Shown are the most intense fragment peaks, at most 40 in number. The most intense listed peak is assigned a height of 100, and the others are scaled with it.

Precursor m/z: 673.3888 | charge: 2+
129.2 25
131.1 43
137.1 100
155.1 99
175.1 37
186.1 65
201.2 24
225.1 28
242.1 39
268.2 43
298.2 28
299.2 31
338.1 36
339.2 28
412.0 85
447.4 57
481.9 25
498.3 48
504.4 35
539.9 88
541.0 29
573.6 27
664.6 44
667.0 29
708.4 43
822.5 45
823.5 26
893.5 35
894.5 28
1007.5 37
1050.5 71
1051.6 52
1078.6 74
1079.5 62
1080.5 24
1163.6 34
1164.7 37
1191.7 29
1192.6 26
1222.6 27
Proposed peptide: R(+10.01)PYAPINANAIK(+8.01)
Match probability: 0.99
Elemental formula: C48[13C]12H98N12[15N]6O16 | Theoretical neutral mass: 1344.7633 Da | Intensity explained: 56% | Organism: Homo sapiens | Observed mass: 1344.763 Da | Residues the ladder does not order: R1-A4, P5-I6
Labelled peaks:
y1-H2O: 137.1
y1: 155.1
y2: 268.2
b7^2: 412.0
b8^2: 447.4
b4: 498.3
b9^2: 504.4
b10^2: 539.9
prec-H2O^2: 664.6
b6: 708.4
b7: 822.5
b7 isotope: 823.5
b8: 893.5
b9: 1007.5
b10: 1078.6
b10 isotope: 1079.5
b11: 1191.7
b11 isotope: 1192.6

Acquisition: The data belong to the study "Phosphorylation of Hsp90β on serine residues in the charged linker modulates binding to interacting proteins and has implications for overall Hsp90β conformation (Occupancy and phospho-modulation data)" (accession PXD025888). The origin of the sample is Homo sapiens. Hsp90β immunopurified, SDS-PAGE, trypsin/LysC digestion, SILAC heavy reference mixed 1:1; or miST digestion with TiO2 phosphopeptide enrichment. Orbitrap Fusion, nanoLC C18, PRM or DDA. Spectrometer: Orbitrap Fusion. Fragments were measured at unit resolution, so match them within 0.5 m/z.